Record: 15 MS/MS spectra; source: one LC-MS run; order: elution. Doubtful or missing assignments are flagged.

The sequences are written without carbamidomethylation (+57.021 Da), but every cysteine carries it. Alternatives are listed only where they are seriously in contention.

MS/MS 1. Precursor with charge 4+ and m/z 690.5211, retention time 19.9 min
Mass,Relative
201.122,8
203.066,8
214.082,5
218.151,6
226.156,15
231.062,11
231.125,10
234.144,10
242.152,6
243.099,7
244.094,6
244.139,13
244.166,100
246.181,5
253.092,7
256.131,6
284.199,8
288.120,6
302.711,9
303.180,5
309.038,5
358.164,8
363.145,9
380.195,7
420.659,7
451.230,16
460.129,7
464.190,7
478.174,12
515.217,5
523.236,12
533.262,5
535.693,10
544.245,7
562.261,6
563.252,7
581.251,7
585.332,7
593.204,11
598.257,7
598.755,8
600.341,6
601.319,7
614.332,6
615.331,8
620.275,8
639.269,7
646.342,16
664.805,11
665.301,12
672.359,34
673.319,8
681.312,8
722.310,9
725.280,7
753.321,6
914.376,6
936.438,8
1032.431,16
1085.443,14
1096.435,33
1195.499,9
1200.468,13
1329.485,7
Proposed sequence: KHDNDDDDDDEDGNEFDNRHDPK picked at isotope +2
Confidence: fairly high
Monoisotopic mass: 2756.0455 Da
Intensity explained: 33%
Assigned peaks: y2-H2O+ (226.156), y2+ (244.166), b6++ (363.145), b7++ (420.659), int DNDD (460.129), b8++ (478.174), int DNRH (523.236), b9++ (535.693), b10++ (593.204), y11++ (664.805), y11++ isotope (665.301), y12++ (722.310), b6+ (725.280)

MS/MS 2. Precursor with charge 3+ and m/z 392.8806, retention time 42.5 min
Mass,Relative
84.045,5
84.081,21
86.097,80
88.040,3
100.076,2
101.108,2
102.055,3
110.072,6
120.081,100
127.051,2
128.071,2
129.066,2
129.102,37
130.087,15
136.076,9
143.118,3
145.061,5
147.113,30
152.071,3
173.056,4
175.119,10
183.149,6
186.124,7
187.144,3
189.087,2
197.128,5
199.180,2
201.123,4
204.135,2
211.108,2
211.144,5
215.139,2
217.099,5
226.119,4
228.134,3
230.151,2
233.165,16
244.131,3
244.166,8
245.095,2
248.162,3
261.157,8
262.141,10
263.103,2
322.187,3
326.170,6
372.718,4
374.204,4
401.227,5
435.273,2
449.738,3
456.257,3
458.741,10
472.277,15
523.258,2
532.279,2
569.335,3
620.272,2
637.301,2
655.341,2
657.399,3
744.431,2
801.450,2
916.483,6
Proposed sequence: IFN[Deamidated]GSGKPIDK
Confidence: high
Monoisotopic mass: 1175.6186 Da
Mass error: +1.1 ppm
Intensity explained: 77%
Assigned peaks: Imm-K-NH3 (84.081), Imm-L/I (86.097), Imm-D (88.040), Imm-K (101.108), Imm-F (120.081), int GS-H2O (127.051), y1-H2O+ (129.102), y1-NH3+ (130.087), int GS (145.061), y1+ (147.113), int N[Deamidated]G (173.056), int PI-CO (183.149), int GK (186.124), int PI (211.144), a2+ (233.165), y2-H2O+ (244.131), b2+ (261.157), y2+ (262.141), int FN[Deamidated] (263.103), int PID (326.170), y7++ (372.718), y8++ (401.227), b9-NH3++ (449.738), y9++ (458.741), y4+ (472.277), y10++ (532.279), y6+ (657.399), y7+ (744.431), y8+ (801.450), y9+ (916.483)

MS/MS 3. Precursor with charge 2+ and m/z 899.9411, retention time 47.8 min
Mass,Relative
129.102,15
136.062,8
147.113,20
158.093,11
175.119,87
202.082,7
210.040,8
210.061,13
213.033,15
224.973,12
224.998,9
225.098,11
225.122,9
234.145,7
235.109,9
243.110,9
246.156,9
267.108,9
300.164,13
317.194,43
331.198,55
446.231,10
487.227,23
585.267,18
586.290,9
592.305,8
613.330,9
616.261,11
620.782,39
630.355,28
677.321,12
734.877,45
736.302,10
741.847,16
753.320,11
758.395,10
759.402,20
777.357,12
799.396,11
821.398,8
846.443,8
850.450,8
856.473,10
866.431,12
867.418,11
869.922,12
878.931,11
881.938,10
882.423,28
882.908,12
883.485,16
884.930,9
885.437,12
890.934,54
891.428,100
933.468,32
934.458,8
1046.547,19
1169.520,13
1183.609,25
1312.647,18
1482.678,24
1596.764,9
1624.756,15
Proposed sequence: SNEREHLSSEALEAAR
Confidence: high
Monoisotopic mass: 1797.8606 Da
Mass error: +3.9 ppm
Intensity explained: 67%
Assigned peaks: y1-NH3+ (158.093), y1+ (175.119), b2+ (202.082), y2+ (246.156), int EH (267.108), y3-NH3+ (300.164), y3+ (317.194), y4+ (446.231), b4+ (487.227), b10++ (585.267), y11++ (592.305), y6-NH3+ (613.330), b5+ (616.261), b11++ (620.782), y6+ (630.355), b12++ (677.321), y13++ (734.877), b6-NH3+ (736.302), b13++ (741.847), b6+ (753.320), y7+ (759.402), b14++ (777.357), y14++ (799.396), y8+ (846.443), parent-H2O++ (890.934), parent-NH3++ (891.428), y9+ (933.468), y10+ (1046.547), b10+ (1169.520), y11+ (1183.609), y12+ (1312.647), b13+ (1482.678), a15+ (1596.764), b15+ (1624.756)

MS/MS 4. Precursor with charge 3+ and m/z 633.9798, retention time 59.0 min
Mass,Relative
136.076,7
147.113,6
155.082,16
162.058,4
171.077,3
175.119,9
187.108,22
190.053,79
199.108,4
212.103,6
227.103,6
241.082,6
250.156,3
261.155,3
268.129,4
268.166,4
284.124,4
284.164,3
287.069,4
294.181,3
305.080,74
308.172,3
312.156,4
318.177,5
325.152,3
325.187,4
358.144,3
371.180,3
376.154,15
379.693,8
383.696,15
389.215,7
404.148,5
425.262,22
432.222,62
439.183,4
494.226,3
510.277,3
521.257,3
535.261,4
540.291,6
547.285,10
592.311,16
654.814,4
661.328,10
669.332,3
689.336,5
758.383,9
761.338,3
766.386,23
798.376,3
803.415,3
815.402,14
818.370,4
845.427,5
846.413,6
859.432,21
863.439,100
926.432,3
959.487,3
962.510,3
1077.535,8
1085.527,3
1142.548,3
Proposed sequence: GPLGPP[Oxidation]GPP[Oxidation]GPEGPNGTAGNK
Confidence: medium
Assigned peaks: y1+ (147.113), b2+ (155.082), b3-H2O+ (250.156), y2+ (261.155), int GPP[Oxidation] (268.129), b3+ (268.166), int GPE (284.124), y3+ (318.177), int GPP[Oxidation]G (325.152), b4+ (325.187), y8-NH3++ (371.180), y8++ (379.693), y4+ (389.215), int PP[Oxidation]GPE (494.226), y11++ (521.257), y6+ (547.285), b7+ (592.311), y14++ (654.814), y7+ (661.328), y8+ (758.383), y9-NH3+ (798.376), y9+ (815.402), b10+ (859.432), y10-H2O+ (926.432), b12+ (1085.527), b13+ (1142.548)

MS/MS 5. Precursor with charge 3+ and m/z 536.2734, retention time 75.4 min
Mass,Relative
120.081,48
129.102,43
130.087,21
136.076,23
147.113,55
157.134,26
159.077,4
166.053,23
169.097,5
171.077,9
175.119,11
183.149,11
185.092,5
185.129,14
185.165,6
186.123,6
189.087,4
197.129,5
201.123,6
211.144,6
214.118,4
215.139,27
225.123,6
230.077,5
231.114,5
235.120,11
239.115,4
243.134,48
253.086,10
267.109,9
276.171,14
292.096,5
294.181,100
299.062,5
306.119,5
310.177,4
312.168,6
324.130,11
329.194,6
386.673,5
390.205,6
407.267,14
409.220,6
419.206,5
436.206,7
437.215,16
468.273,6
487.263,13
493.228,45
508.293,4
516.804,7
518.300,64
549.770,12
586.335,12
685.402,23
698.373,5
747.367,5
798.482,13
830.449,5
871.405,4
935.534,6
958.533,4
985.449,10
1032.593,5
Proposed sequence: LAN[Deamidated]DCPHIVVGTPGR
Confidence: fairly high
Monoisotopic mass: 1605.7933 Da
Mass error: +3.1 ppm
Intensity explained: 17%
Assigned peaks: a2+ (157.134), y1+ (175.119), b2+ (185.129), y3-NH3+ (312.168), y3+ (329.194), y9++ (468.273), y5+ (487.263), y10-NH3++ (508.293), y10++ (516.804), y6+ (586.335), y7+ (685.402), y14++ (747.367), y8+ (798.482), y9+ (935.534), y10+ (1032.593)

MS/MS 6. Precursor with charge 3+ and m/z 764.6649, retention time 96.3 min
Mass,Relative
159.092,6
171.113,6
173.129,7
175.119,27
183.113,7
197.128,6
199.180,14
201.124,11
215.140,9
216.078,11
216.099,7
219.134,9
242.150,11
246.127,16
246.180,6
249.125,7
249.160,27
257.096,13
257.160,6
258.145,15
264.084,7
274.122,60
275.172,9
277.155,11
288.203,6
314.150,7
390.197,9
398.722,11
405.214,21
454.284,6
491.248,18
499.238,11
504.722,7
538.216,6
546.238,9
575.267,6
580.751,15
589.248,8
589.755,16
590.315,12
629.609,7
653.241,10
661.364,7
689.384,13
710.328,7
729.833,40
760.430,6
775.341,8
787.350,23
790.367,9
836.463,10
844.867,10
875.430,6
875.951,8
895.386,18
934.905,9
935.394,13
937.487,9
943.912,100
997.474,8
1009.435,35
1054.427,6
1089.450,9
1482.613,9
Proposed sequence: ICMPTDDAQFDASRYDTER picked at isotope +1
Confidence: high
Monoisotopic mass: 2289.9630 Da
Intensity explained: 48%
Assigned peaks: y1+ (175.119), a2+ (246.127), b2+ (274.122), y3+ (405.214), y8++ (499.238), y16+++ (629.609), y12++ (729.833), y13++ (787.350), y14++ (844.867), y15++ (895.386), y16-H2O++ (934.905), y16-NH3++ (935.394), y16++ (943.912), y8+ (997.474), y17++ (1009.435), y18++ (1089.450)

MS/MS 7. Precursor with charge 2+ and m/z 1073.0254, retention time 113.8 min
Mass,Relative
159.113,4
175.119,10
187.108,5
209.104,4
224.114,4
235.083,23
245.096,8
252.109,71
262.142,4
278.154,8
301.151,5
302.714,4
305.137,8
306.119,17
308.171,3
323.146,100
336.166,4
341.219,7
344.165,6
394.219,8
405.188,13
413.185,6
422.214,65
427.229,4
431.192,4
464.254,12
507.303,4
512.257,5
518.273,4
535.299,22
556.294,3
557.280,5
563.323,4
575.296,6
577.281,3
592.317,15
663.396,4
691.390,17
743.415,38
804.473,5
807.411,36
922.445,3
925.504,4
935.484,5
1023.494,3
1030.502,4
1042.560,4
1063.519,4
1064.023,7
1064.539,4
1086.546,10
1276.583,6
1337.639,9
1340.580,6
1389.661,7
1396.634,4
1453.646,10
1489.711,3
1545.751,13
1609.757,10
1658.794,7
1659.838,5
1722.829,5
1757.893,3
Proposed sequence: NHAVIGVLSDDTDPM[Oxidation]VSVMK picked at isotope +1
Confidence: fairly high
Other candidates: NHAVIGVLSDDTDP[Oxidation]MVSVMK picked at isotope +1, very low
Monoisotopic mass: 2143.0289 Da
Intensity explained: 85%
Assigned peaks (top candidate): int VS-CO (159.113), int VS (187.108), int HA (209.104), a2+ (224.114), b2-NH3+ (235.083), int PM[Oxidation] (245.096), b2+ (252.109), y2+ (278.154), b3-H2O+ (305.137), b3-NH3+ (306.119), int HAV (308.171), b3+ (323.146), int AVIG (341.219), int PM[Oxidation]V (344.165), a4+ (394.219), b4-NH3+ (405.188), b4+ (422.214), y4+ (464.254), a5+ (507.303), b5-NH3+ (518.273), b5+ (535.299), y5+ (563.323), b6-NH3+ (575.296), b6+ (592.317), a7+ (663.396), b7+ (691.390), y7-CH4SO+ (743.415), b8+ (804.473), y7+ (807.411), y8+ (922.445), y9+ (1023.494), parent-H2O++ (1063.519), parent-H2O++ isotope (1064.023), y12-CH4SO+ (1276.583), b13+ (1337.639), y12+ (1340.580), y13-CH4SO+ (1389.661), y13+ (1453.646), y15-CH4SO+ (1545.751), y15+ (1609.757), y16+ (1722.829), y17-CH4SO+ (1757.893)

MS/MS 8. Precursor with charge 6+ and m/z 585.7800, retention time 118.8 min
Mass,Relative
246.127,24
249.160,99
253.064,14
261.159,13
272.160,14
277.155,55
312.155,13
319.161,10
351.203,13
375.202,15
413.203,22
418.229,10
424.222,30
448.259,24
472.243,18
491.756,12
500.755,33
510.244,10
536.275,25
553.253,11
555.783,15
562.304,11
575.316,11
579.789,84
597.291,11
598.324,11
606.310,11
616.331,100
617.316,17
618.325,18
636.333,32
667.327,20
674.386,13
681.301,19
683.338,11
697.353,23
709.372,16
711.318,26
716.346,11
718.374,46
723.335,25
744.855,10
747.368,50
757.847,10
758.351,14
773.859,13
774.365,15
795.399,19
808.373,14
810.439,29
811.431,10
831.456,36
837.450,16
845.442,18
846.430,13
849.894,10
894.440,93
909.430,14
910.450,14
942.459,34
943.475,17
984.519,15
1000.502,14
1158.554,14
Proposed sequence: GLTPGLHGFHVHQYGDSTN[Deamidated]GCISAGPHFNPFGK picked at isotope +2
Confidence: fairly high
Monoisotopic mass: 3506.6215 Da
Intensity explained: 25%
Assigned peaks: b3+ (272.160), y3+ (351.203), y4+ (448.259), y8++ (472.243), y9++ (500.755), y10++ (536.275), y5+ (562.304), y11++ (579.789), b12-H2O++ (618.325), y12++ (636.333), y6+ (709.372), y13++ (716.346), y14++ (744.855), y7+ (846.430), b16-H2O++ (849.894), y8+ (943.475), y9+ (1000.502), y11+ (1158.554)

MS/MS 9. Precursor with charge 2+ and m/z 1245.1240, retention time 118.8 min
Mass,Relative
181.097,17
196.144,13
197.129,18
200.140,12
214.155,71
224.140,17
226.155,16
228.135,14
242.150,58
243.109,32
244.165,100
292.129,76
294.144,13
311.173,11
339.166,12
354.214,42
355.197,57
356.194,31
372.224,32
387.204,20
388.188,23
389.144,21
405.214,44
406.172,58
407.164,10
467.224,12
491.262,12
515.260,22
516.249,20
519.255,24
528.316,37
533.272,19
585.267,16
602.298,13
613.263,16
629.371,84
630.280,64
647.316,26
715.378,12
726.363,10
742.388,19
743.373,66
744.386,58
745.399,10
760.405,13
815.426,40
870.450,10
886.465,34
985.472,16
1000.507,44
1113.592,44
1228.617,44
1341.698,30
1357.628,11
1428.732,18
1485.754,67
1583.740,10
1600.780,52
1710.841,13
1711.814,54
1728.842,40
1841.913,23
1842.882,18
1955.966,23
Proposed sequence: QIYQNIQDGSLDLNAADTGVQPK picked at isotope +1
Confidence: high
Monoisotopic mass: 2487.2241 Da
Intensity explained: 77%
Assigned peaks: int NI-CO (200.140), a2+ (214.155), b2-H2O+ (224.140), y2-H2O+ (226.155), int NI (228.135), b2+ (242.150), int QN (243.109), y2+ (244.165), int YQ (292.129), y3-H2O+ (354.214), y3-NH3+ (355.197), int QNI (356.194), y3+ (372.224), b3-H2O+ (387.204), b3-NH3+ (388.188), b3+ (405.214), int YQN (406.172), b4-H2O+ (515.260), b4-NH3+ (516.249), int IYQN (519.255), y5+ (528.316), b4+ (533.272), b5+ (647.316), b6-H2O+ (742.388), y7+ (744.386), b6+ (760.405), y8+ (815.426), b7-H2O+ (870.450), y9+ (886.465), b8-H2O+ (985.472), y10+ (1000.507), y11+ (1113.592), y12+ (1228.617), y13+ (1341.698), b12-H2O+ (1357.628), y14+ (1428.732), y15+ (1485.754), y16+ (1600.780), y17-H2O+ (1710.841), y17-NH3+ (1711.814), y17+ (1728.842), y18+ (1841.913), y19+ (1955.966)

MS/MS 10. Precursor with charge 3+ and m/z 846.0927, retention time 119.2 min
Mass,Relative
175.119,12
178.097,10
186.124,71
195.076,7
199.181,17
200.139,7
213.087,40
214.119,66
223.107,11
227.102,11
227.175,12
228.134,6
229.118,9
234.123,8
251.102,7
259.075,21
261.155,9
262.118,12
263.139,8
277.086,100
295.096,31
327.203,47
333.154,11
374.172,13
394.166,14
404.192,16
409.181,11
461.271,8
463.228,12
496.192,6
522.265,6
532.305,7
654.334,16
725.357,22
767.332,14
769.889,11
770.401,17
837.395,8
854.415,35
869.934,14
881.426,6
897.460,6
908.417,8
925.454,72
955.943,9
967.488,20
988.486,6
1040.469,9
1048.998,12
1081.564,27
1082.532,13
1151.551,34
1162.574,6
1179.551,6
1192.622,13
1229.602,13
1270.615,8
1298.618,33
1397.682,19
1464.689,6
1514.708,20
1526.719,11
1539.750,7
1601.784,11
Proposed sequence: NVIIWGN[Deamidated]HSGTQFPDVTHATVNK
Confidence: fairly high
Monoisotopic mass: 2535.2506 Da
Mass error: +2.2 ppm
Intensity explained: 36%
Assigned peaks: a2+ (186.124), b2+ (214.119), y2+ (261.155), b3+ (327.203), y4+ (461.271), int WGN[Deamidated]H (496.192), y5+ (532.305), y7+ (770.401), y16++ (869.934), b17-H2O++ (925.454), y18++ (955.943), y9-NH3+ (967.488), y19-NH3++ (1040.469), y19++ (1048.998), y10+ (1081.564), b11-H2O+ (1162.574), y15+ (1601.784)

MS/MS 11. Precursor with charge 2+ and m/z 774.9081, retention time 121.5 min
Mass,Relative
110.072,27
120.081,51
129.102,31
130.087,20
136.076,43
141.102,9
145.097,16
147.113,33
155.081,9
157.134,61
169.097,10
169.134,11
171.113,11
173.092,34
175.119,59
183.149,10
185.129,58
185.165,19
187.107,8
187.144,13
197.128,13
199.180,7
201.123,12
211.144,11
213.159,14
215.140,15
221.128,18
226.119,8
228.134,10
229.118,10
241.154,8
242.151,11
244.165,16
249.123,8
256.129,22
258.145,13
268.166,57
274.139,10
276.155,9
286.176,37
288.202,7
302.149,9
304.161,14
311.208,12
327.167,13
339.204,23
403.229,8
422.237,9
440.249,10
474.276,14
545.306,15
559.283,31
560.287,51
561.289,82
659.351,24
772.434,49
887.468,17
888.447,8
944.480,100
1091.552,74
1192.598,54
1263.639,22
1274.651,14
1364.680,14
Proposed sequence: ALTATFGDLNAAVER
Confidence: high
Monoisotopic mass: 1547.7944 Da
Mass error: +4.7 ppm
Intensity explained: 63%
Assigned peaks: Imm-F (120.081), int TA-CO (145.097), int TA-H2O (155.081), a2+ (157.134), int AV (171.113), int TA (173.092), y1+ (175.119), b2+ (185.129), int LT-CO (187.144), int LT-H2O (197.128), int DL-CO (201.123), int LT (215.140), int TF-CO (221.128), int LN (228.134), int DL (229.118), int AAV (242.151), int TF (249.123), int TAT-H2O (256.129), b3-H2O+ (268.166), int TAT (274.139), b3+ (286.176), y2+ (304.161), b4-H2O+ (339.204), y3+ (403.229), b5-H2O+ (440.249), y5+ (545.306), y6+ (659.351), y7+ (772.434), y8+ (887.468), y9+ (944.480), y10+ (1091.552), y11+ (1192.598), y12+ (1263.639), y13+ (1364.680)

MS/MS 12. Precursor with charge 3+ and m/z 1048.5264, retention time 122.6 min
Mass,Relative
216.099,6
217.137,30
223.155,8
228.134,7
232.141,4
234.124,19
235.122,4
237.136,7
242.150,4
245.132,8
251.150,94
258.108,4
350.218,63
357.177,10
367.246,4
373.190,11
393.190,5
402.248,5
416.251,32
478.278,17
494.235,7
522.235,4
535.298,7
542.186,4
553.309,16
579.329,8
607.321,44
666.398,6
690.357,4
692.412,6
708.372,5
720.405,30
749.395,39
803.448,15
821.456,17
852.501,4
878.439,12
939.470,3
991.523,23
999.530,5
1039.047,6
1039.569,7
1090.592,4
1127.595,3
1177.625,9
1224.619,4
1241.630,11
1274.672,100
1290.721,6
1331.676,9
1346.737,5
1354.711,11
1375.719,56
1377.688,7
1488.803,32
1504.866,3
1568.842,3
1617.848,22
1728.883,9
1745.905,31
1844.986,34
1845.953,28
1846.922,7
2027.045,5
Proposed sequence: MIQSGNGDVTITNDGATILNQM[Oxidation]SVIHPTAK picked at isotope +1
Confidence: fairly high
Monoisotopic mass: 3141.5434 Da
Intensity explained: 16%
Assigned peaks: a2+ (217.137), b2+ (245.132), b3+ (373.190), y4+ (416.251), y5-H2O+ (535.298), y5+ (553.309), y6+ (666.398), y8+ (852.501), y9+ (999.530), y10+ (1127.595), y11-NH3+ (1224.619), y11+ (1241.630), y12-CH4SO+ (1290.721), y12+ (1354.711), y14+ (1568.842), y19+ (2027.045)

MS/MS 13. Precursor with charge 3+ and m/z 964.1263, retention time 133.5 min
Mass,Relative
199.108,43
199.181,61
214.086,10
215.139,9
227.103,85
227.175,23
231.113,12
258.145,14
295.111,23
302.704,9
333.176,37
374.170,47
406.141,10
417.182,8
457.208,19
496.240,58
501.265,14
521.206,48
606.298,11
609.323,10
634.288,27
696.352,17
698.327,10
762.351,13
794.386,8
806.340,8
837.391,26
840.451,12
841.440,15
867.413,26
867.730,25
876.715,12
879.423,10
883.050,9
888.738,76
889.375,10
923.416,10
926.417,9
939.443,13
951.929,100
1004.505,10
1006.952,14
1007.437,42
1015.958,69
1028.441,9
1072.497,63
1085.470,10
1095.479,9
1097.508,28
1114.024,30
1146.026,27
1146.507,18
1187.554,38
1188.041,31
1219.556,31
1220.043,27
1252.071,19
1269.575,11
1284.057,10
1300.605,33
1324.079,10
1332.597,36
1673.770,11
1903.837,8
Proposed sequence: IIPEFM[Oxidation]IQGGDFTRGN[Deamidated]GTGGESIYGEK
Confidence: fairly high
Monoisotopic mass: 2889.3491 Da
Mass error: +2.8 ppm
Intensity explained: 74%
Assigned peaks: int PE-CO (199.108), a2+ (199.181), int PE (227.103), b2+ (227.175), y2-H2O+ (258.145), int FM[Oxidation] (295.111), y3+ (333.176), int PEF (374.170), y4+ (496.240), int PEFM[Oxidation] (521.206), y5+ (609.323), int PEFM[Oxidation]I (634.288), y6+ (696.352), int PEFM[Oxidation]IQ (762.351), y16++ (837.391), y25+++ (888.738), y18++ (923.416), y9+ (939.443), y19++ (951.929), y20-H2O++ (1006.952), y20-NH3++ (1007.437), y20++ (1015.958), y21++ (1072.497), y11+ (1097.508), y22++ (1146.026), y23-CH4SO++ (1187.554), y23++ (1219.556), y24-CH4SO++ (1252.071), y13+ (1269.575), y24++ (1284.057), y25-CH4SO++ (1300.605), y25-NH3++ (1324.079), y25++ (1332.597), y16+ (1673.770)

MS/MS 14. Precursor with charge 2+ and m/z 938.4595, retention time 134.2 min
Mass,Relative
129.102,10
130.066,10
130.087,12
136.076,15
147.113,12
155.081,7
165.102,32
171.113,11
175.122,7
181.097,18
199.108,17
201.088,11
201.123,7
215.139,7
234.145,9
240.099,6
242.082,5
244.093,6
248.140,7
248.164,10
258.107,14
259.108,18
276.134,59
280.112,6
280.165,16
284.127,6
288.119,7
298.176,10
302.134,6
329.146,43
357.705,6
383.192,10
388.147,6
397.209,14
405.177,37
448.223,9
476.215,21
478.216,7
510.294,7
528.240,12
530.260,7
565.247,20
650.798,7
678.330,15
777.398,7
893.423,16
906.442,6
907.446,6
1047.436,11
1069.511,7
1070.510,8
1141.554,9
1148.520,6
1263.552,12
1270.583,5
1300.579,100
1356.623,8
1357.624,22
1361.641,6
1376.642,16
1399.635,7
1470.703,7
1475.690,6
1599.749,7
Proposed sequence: DVSLVHSMIPLGSCTMK picked at isotope +1
Confidence: medium
Assigned peaks: y1-H2O+ (129.102), y1-NH3+ (130.087), y1+ (147.113), b3-H2O+ (284.127), b3+ (302.134), b4-H2O+ (397.209), y8+ (893.423), y12+ (1361.641)

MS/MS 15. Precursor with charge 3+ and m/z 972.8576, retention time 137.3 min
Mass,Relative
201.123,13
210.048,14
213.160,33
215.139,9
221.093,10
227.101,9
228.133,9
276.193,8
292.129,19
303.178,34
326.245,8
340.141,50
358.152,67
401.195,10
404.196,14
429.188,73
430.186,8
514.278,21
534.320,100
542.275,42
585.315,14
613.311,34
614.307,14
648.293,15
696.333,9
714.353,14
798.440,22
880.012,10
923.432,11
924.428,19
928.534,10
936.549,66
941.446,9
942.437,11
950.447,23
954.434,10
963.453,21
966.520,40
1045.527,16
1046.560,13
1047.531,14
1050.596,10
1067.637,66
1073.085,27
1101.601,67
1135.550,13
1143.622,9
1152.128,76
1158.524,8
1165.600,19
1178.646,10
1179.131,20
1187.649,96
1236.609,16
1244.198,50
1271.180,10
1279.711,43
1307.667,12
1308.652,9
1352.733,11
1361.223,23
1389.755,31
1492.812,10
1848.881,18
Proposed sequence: HGYALATGGTDNHLLLVDLRPIGVEGAR picked at isotope +1
Confidence: high
Monoisotopic mass: 2914.5413 Da
Intensity explained: 77%
Assigned peaks: int LV (213.160), int GY (221.093), int GYA (292.129), y3+ (303.178), int LLV (326.245), b3-H2O+ (340.141), b3+ (358.152), a4+ (401.195), b4+ (429.188), a5+ (514.278), y10++ (534.320), b5+ (542.275), a6+ (585.315), b6+ (613.311), b13++ (648.293), b7+ (714.353), y8+ (798.440), y17++ (936.549), parent-H2O+++ (966.520), y10-NH3+ (1050.596), y10+ (1067.637), y20++ (1073.085), y21++ (1101.601), y22-NH3++ (1143.622), y22++ (1152.128), b12+ (1158.524), y23-H2O++ (1178.646), y23-NH3++ (1179.131), y23++ (1187.649), y24++ (1244.198), y25-NH3++ (1271.180), y25++ (1279.711), y26-NH3++ (1352.733), y26++ (1361.223), y27++ (1389.755)

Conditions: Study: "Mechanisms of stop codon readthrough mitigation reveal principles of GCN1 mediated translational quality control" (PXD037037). The study's record names Caenorhabditis elegans and Homo sapiens. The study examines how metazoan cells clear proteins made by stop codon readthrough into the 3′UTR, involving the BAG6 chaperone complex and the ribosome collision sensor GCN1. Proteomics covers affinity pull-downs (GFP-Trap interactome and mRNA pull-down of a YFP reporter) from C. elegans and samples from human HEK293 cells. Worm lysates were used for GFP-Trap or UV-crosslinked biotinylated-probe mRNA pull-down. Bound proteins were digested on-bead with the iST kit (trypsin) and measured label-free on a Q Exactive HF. Cleavage enzyme: trypsin. Setup: Q Exactive HF, HCD.